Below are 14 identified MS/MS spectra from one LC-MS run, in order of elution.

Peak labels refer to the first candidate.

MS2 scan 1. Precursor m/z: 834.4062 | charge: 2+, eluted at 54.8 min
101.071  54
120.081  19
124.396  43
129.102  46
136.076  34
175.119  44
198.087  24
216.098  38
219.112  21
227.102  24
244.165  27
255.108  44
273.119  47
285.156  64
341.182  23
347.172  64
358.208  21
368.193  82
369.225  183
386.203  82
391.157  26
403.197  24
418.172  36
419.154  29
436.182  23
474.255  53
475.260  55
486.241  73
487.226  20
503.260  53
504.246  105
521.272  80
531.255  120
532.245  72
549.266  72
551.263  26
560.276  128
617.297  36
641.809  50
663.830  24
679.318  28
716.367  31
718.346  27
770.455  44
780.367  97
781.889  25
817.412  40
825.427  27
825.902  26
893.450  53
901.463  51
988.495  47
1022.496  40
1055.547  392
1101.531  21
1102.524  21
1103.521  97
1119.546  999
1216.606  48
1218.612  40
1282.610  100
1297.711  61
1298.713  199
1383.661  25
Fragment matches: 1119.546: y9, 1055.547: y9-64, 560.276: y9^2+, 531.255: b5-18, 1282.610: y10, 780.367: y6, 368.193: b4-18, 386.203: b4, 521.272: a5, 549.266: b5, 532.245: b5-17, 285.156: b3, 101.071: imm Q, 893.450: y7, 641.809: y10^2+, 273.119: internal GNT, 255.108: internal GNT-18, 175.119: y1, 1022.496: y8, 1218.612: y10-64, 216.098: internal NT, 136.076: imm Y, 716.367: y6-64, 679.318: y5, 551.263: y4, 1383.661: y11, 198.087: internal NT-18, 227.102: internal PE, 436.182: internal GNTY, 358.208: a4, 1101.531: y9-18, 1102.524: y9-17
Candidates, best first:
  LGNTYPEITQM[+15.9949]QTR | 99%

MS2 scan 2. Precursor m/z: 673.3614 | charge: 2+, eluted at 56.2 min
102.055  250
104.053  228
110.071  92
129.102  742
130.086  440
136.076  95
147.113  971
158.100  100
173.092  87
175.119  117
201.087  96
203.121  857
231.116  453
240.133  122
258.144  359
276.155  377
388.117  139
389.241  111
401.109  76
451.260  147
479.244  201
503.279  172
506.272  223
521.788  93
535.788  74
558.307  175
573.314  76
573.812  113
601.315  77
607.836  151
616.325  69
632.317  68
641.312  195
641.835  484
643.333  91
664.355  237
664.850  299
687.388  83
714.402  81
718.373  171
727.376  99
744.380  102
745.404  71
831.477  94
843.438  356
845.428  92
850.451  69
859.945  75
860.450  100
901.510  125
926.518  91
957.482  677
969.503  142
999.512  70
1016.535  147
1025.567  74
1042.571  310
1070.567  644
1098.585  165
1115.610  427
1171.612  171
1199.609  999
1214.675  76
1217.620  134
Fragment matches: 1199.609: b10, 147.113: y1, 203.121: a2, 129.102: y1-18, 957.482: b8, 1070.567: b9, 231.116: b2, 130.086: y1-17, 1115.610: y9, 276.155: y2, 258.144: y2-18, 843.438: b7, 1042.571: a9, 664.850: precursor-17^2+, 102.055: imm E, 664.355: precursor-18^2+, 104.053: imm M, 479.244: b8^2+, 558.307: y9^2+, 503.279: y4, 1171.612: a10, 1098.585: y9-17, 607.836: y10^2+, 1016.535: y8, 451.260: y7^2+, 901.510: y7, 389.241: y3, 714.402: b6, 601.315: b5, 573.314: a5, 1214.675: y10, 535.788: b9^2+, 745.404: y6, 999.512: y8-17, 632.317: y5
Candidates, best first:
  MVVDRLENLEK | 99%

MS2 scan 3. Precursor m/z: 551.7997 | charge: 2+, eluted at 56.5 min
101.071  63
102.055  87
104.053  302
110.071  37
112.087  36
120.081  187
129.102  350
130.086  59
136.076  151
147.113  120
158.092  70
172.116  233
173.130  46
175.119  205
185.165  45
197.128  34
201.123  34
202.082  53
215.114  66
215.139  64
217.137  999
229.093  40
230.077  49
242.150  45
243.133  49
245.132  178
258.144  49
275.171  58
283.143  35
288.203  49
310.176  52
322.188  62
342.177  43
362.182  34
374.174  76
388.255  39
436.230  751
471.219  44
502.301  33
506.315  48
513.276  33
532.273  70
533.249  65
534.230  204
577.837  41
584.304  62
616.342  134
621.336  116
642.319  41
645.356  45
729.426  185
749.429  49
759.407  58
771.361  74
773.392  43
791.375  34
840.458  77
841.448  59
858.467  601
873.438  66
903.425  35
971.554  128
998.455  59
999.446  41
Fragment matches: 217.137: a2, 858.467: y7, 129.102: y1-18, 104.053: imm M, 729.426: y6, 245.132: b2, 616.342: y5, 971.554: y8, 147.113: y1, 102.055: imm E, 840.458: y7-18, 374.174: b3, 215.139: internal IE-28, 101.071: imm Q, 130.086: y1-17, 841.448: y7-17, 275.171: y2, 258.144: y2-17, 243.133: internal IE, 242.150: internal LQ, 471.219: internal EINN, 342.177: internal INN, 229.093: internal NN, 388.255: y3, 502.301: y4
Candidates, best first:
  MIEINNLQK | 99%
Further peaks fit a co-eluting peptide: RINEEEMKDAFLR/3 at m/z 550.95, with 175.119: y1, 288.203: y2, 513.276: b4, 621.336: y5, 642.319: b5, 749.429: y6, 771.361: b6

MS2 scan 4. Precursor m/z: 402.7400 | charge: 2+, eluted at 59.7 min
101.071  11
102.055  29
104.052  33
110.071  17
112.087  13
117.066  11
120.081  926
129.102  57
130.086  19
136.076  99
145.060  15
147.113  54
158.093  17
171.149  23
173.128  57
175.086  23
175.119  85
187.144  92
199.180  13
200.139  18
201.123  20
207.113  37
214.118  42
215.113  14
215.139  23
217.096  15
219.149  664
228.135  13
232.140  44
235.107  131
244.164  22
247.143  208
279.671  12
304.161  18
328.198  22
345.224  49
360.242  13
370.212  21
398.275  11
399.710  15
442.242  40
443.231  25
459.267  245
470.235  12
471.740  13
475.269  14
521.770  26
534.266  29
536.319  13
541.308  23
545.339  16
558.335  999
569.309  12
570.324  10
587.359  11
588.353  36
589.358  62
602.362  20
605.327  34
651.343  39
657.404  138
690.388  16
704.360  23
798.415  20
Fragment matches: 558.335: y5, 120.081: imm F, 219.149: a2, 459.267: y4, 247.143: b2, 657.404: y6, 175.119: y1, 345.224: y3, 232.140: y2, 214.118: internal VN, 442.242: b4-18, 443.231: b4-17, 541.308: y5-17, 328.198: b3-18, 200.139: internal NI-28, 158.093: y1-17, 215.113: y2-17, 228.135: internal NI, 112.087: imm R-17, 279.671: y5^2+
Candidates, best first:
  FVVNIGR | 99%

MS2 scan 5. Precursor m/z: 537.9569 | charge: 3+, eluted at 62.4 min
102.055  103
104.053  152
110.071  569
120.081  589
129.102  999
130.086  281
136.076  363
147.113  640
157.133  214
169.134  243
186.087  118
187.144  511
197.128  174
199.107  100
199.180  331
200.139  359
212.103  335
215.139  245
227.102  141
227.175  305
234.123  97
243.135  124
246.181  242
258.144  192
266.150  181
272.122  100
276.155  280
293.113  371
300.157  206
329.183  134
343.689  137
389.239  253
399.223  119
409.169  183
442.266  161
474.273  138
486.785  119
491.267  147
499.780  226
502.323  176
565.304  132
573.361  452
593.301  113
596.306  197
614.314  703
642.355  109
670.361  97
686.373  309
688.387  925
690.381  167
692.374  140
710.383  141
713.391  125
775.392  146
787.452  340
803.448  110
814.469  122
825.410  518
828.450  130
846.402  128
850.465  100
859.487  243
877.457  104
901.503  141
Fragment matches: 129.102: y1-18, 688.387: y6, 614.314: b6, 147.113: y1, 825.410: b8, 573.361: y5, 200.139: b2, 787.452: y7, 130.086: y1-17, 276.155: y2, 389.239: y3, 499.780: y9^2+, 300.157: internal ELG, 596.306: b6-18, 258.144: y2-18, 502.323: y4, 442.266: b4, 491.267: y9-17^2+, 901.503: y8, 329.183: b3, 399.223: internal VDAL, 102.055: imm E
Candidates, best first:
  AKELGDPNVDALIEK | 99%

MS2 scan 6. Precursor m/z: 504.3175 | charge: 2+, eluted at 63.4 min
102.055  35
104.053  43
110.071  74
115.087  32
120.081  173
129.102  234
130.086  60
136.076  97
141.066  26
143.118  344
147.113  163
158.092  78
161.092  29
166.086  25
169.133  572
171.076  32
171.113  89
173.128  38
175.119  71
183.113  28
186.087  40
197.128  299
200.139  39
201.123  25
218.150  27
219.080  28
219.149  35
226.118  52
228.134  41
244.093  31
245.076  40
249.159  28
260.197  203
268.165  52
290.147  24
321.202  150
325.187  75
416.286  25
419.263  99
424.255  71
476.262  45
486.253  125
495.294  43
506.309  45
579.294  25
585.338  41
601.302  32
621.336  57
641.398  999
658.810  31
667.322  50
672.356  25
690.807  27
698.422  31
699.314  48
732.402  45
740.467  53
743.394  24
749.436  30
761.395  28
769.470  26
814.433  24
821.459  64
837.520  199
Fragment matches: 641.398: y6, 143.118: a2, 129.102: y1-18, 837.520: y8, 147.113: y1, 321.202: y6^2+, 419.263: y8^2+, 171.113: b2, 325.187: internal VPQ, 424.255: internal VPQV, 130.086: y1-17, 740.467: y7, 268.165: b3, 495.294: internal PQVVA, 200.139: y2-18, 218.150: y2, 416.286: y4, 201.123: y2-17
Candidates, best first:
  GLPVPQVVAK | 99%
Further peaks fit a co-eluting peptide: TVREVLAAADPELK/3 at m/z 504.62, with 260.197: y2, 585.338: b5, 672.356: y6, 698.422: b6, 743.394: y7, 814.433: y8

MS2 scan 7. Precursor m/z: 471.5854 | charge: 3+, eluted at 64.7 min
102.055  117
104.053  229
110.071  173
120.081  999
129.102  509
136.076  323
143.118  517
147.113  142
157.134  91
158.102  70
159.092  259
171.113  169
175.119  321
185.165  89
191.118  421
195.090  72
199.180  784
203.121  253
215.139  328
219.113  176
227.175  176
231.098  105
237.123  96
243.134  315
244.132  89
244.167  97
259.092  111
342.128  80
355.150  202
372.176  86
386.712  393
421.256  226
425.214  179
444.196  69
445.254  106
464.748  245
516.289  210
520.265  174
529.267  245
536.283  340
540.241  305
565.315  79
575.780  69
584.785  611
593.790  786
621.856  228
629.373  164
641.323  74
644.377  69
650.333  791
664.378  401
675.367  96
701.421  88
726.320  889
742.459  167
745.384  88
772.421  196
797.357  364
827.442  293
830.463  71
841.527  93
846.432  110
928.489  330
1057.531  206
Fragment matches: 120.081: imm F, 650.333: y10^2+, 593.790: y9^2+, 199.180: a2, 584.785: y9-18^2+, 664.378: y5, 536.283: y4, 928.489: y7, 215.139: internal LE-28, 136.076: imm Y, 175.119: y1, 243.134: internal LE, 827.442: y6, 464.748: y7^2+, 529.267: y8^2+, 421.256: y3, 1057.531: y8, 227.175: b2, 520.265: y8-18^2+, 102.055: imm E, 259.092: internal EE, 231.098: internal ET, 372.176: internal LEE, 641.323: y10-18^2+
Candidates, best first:
  LLEETYKDFVR | 99%

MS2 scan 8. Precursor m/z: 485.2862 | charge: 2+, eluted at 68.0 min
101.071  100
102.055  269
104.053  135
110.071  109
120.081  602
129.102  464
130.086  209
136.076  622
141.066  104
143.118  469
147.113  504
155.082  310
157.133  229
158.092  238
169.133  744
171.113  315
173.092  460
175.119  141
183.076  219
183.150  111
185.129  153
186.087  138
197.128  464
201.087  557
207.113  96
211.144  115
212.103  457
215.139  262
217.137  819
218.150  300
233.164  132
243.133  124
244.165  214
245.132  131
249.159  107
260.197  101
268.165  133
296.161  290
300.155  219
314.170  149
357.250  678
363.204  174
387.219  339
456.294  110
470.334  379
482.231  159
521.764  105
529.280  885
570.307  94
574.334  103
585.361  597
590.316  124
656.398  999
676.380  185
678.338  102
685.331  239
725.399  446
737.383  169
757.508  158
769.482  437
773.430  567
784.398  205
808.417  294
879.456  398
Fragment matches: 656.398: y6, 357.250: y3, 585.361: y5, 201.087: b2, 147.113: y1, 129.102: y1-18, 173.092: a2, 769.482: y7, 470.334: y4, 296.161: b3-18, 102.055: a1, 183.076: b2-18, 130.086: y1-17, 314.170: b3, 260.197: y2
Candidates, best first:
  EALADLPIK | 99%
Further peaks fit a co-eluting peptide: VAELYAAFEKDAK/3 at m/z 485.59, with 171.113: b2, 218.150: y2, 300.155: b3, 590.316: y5, 737.383: y6, 808.417: y7, 879.456: y8

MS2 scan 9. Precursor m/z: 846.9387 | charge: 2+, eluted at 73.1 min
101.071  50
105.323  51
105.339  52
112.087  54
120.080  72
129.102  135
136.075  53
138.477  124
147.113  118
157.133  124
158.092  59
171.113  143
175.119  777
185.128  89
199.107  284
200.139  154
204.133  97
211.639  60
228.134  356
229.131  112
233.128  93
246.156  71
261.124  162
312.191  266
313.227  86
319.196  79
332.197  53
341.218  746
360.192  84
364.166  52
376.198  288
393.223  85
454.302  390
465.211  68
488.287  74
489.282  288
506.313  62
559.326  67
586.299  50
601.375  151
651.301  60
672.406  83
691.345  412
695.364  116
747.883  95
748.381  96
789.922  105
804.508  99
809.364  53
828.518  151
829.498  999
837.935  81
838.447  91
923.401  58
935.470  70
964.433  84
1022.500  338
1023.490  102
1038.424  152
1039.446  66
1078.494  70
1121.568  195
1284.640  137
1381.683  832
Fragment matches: 1381.683: y13, 691.345: y13^2+, 1022.500: y10, 199.107: b2, 312.191: b3, 1121.568: y11, 200.139: y2-18, 171.113: a2, 1284.640: y12, 129.102: y1-18, 147.113: y1, 748.381: y14^2+ iso1, 747.883: y14^2+, 360.192: internal PYV, 837.935: precursor-18^2+, 319.196: y3, 935.470: y9, 136.075: imm Y
Candidates, best first:
  TPIPYVSSESVDVTAK | 99%

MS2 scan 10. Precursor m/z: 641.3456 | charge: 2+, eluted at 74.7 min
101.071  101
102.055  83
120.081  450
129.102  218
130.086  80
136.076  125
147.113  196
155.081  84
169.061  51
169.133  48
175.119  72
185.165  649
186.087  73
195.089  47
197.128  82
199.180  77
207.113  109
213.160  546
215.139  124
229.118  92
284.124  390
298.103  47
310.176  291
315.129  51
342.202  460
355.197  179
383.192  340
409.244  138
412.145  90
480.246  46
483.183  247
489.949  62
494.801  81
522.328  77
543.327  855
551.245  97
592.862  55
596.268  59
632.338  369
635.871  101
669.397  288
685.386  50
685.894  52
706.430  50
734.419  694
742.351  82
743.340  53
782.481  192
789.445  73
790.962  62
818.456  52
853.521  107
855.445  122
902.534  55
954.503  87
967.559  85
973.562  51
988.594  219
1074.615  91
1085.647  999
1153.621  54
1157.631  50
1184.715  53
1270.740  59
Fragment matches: 120.081: imm F, 632.338: precursor-18^2+, 310.176: y2, 669.397: y5, 483.183: b5-17, 129.102: y1-18, 147.113: y1, 782.481: y6, 409.244: y3, 136.076: imm Y, 853.521: y7, 101.071: a1, 412.145: b4-17, 954.503: b9-18, 967.559: y8, 102.055: imm E, 742.351: b7-18, 130.086: y1-17, 522.328: y4, 186.087: b2, 596.268: b6-17, 1153.621: y10, 743.340: b7-17, 169.061: b2-17, 315.129: b3, 298.103: b3-17
Candidates, best first:
  QGENAIFIVYK | 99%
Further peaks fit a co-eluting peptide: FSGDMDPVTALTIDKGQK/3 at m/z 641.66, with 789.445: y7, 902.534: y8, 973.562: y9, 1074.615: y10, 1270.740: y12

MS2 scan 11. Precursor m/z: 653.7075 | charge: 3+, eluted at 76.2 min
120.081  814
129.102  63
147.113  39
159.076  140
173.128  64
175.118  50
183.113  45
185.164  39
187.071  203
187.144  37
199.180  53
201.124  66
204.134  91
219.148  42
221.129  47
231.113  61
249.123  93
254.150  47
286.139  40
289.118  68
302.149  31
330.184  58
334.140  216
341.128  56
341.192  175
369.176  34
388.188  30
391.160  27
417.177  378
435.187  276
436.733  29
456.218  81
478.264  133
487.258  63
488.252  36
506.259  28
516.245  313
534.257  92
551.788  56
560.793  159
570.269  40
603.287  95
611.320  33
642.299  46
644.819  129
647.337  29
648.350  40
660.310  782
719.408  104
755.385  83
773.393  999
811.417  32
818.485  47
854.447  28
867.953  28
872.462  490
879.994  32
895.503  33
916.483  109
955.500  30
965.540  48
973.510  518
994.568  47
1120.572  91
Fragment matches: 120.081: imm F, 478.264: y4, 719.408: y6, 201.124: b2, 173.128: a2, 129.102: y1-18, 965.540: y8, 994.568: b11, 818.485: y7, 254.150: b3-18, 183.113: b2-18, 147.113: y1, 895.503: b10, 879.994: y17^2+
Candidates, best first:
  LSAPIKGNGGVFVLQPYAK | 90%
Further peaks fit a co-eluting peptide: DAFTVLGFDHGK/2 at m/z 653.82, with 187.071: b2, 204.134: y2, 334.140: b3, 341.192: y3, 435.187: b4, 456.218: y4, 534.257: b5, 603.287: y5, 647.337: b6, 660.310: y6, 773.393: y7, 872.462: y8, 973.510: y9, 1120.572: y10

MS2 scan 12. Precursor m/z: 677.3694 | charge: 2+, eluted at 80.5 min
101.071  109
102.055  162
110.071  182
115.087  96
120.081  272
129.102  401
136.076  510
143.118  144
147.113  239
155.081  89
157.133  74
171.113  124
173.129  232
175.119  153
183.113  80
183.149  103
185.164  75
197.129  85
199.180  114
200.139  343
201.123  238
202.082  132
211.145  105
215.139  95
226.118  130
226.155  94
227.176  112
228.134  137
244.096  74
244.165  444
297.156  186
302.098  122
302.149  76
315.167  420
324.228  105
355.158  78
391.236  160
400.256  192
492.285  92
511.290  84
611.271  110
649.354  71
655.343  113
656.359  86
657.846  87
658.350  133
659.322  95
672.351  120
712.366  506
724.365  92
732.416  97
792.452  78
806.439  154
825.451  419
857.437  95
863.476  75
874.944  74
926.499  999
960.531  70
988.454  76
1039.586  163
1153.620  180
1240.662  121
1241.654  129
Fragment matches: 926.499: y8, 136.076: imm Y, 712.366: y6, 244.165: y2, 315.167: b3, 825.451: y7, 129.102: y1-18, 200.139: internal NI-28, 120.081: imm F, 147.113: y1, 201.123: b2, 173.129: a2, 297.156: b3-18, 1153.620: y10, 1039.586: y9, 391.236: y3, 143.118: internal LG-28, 228.134: internal NI, 202.082: internal SN, 171.113: internal LG, 1240.662: y11, 655.343: y5, 215.139: internal IT, 226.155: y2-18, 492.285: y4, 197.129: internal IT-18, 511.290: b5-18, 183.113: b2-18
Candidates, best first:
  LSNITLGYTFPK | 90%

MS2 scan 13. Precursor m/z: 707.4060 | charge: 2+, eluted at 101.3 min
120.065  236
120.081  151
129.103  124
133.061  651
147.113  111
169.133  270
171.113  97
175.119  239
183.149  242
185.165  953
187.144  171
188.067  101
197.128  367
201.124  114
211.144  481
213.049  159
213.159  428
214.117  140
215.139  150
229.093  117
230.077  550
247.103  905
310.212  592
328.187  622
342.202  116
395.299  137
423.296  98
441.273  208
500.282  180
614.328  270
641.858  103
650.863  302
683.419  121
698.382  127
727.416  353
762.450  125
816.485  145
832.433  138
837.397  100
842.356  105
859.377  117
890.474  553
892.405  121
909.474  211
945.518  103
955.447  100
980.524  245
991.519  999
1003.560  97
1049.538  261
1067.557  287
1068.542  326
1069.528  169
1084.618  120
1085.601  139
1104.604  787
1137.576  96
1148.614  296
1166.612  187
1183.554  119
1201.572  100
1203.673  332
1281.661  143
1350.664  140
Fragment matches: 991.519: y8, 1104.604: y9, 310.212: b3, 890.474: y7, 211.144: b2, 727.416: y6, 1203.673: y10, 650.863: y11^2+, 614.328: y5, 183.149: a2, 175.119: y1, 500.282: y4, 395.299: a4, 641.858: y11-18^2+, 423.296: b4
Candidates, best first:
  LPVLTYLNPLDR | 99%
Further peaks fit a co-eluting peptide: VLDLIAHM[+15.9949]ASVNN/2 at m/z 706.86, with 133.061: y1, 213.159: b2, 247.103: y2, 328.187: b3, 441.273: b4, 762.450: b7, 859.377: y8, 980.524: b9, 1067.557: b10

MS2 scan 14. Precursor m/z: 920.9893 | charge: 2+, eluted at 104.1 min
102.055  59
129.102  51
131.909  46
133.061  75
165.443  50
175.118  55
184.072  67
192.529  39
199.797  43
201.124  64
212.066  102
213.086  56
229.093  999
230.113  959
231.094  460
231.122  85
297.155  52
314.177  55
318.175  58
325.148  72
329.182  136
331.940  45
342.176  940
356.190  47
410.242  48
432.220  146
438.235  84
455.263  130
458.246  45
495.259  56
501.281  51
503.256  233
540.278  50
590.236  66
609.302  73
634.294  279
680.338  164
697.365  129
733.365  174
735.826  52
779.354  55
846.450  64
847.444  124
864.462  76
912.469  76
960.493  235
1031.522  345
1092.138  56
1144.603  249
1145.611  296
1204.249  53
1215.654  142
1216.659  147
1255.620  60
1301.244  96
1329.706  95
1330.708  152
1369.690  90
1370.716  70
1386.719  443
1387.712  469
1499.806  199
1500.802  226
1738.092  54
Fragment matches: 229.093: b2, 342.176: b3, 1387.712: y14 iso1, 1386.719: y14, 1031.522: y10, 1145.611: y11 iso1, 634.294: y6, 1144.603: y11, 960.493: y9, 503.256: y5, 1500.802: y15 iso1, 1499.806: y15, 733.365: y7, 680.338: b7-17, 1330.708: y13 iso1, 1216.659: y12 iso1, 432.220: y4, 1215.654: y12, 455.263: b4, 697.365: b7, 212.066: b2-17, 1329.706: y13, 1369.690: y14-17, 438.235: b4-17, 912.469: precursor-17^2+, 864.462: b9-17, 609.302: b6-17, 325.148: b3-17, 846.450: y8, 318.175: y3, 495.259: b5-17, 314.177: a3, 129.102: y1-18, 356.190: internal LGNA, 458.246: internal NIVM
Candidates, best first:
  NNLLGNALANIVMANGNK | 99%

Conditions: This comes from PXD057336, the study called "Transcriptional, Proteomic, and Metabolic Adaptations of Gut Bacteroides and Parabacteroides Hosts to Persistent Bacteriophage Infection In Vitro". Pellets and lyophilized supernatants were lysed in SDS/TEAB, reduced with DTT, alkylated with IAA and trypsin-digested on S-Trap columns. 1D nanoLC-MS/MS ran on a 75 cm C18 column with a 140 min gradient on an Orbitrap Exploris 480, top-15 DDA. Protein cleavage by trypsin. Fragment spectra were generated by HCD and measured on Orbitrap Exploris 480.